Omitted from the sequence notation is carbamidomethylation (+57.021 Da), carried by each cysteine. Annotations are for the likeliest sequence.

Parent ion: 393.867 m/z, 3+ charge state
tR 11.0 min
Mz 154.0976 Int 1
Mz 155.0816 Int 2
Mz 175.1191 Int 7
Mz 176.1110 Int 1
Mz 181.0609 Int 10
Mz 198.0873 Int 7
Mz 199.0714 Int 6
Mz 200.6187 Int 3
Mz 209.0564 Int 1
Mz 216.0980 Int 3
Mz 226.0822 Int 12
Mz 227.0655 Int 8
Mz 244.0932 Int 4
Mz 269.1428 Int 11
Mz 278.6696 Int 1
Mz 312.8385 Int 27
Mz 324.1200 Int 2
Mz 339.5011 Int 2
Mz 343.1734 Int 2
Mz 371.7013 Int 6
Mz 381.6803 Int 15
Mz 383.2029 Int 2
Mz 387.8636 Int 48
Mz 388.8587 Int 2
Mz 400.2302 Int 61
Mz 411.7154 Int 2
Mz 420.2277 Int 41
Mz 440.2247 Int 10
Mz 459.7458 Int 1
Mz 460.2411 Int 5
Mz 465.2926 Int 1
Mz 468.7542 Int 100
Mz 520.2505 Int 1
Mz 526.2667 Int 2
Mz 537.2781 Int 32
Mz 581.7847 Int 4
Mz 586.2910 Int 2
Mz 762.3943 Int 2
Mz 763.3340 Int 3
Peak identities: 175.1191 is y1 +R, 400.2302 is y3 +PQ, 200.6187 is y3^2, 586.2910 is y5 +AD, 371.7013 is y6^2 +R, 420.2277 is y7^2 +P, 468.7542 is y8^2 +P, 312.8385 is y8^3, 526.2667 is y9^2 +D, 244.0932 is b2 +QD, 383.2029 is y3-17, 411.7154 is y7-17^2, 459.7458 is y8-18^2, 460.2411 is y8-17^2, 226.0822 is b2-18, 227.0655 is b2-17, 324.1200 is b3-17, 763.3340 is b7-17, 381.6803 is b7-18^2, 216.0980 is a2, 387.8636 is p-18^3, 343.1734 is int(RAD), 440.2247 is int(PRAD), 537.2781 is int(PPRAD)
Proposed peptides:
- QDPPRADPQR - near certain
Modifications: none; Formula: C48H78N18O17; Monoisotopic mass: 1178.5792 Da; Cleavages seen: 7 of 9; Precursor neutral mass: 1178.579 Da; Order taken from the database: A6-D7, P8-Q9

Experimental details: Conditions of this sample: run type: standard. MS2 fragmentation method: HCD. The peptides are synthetic standards.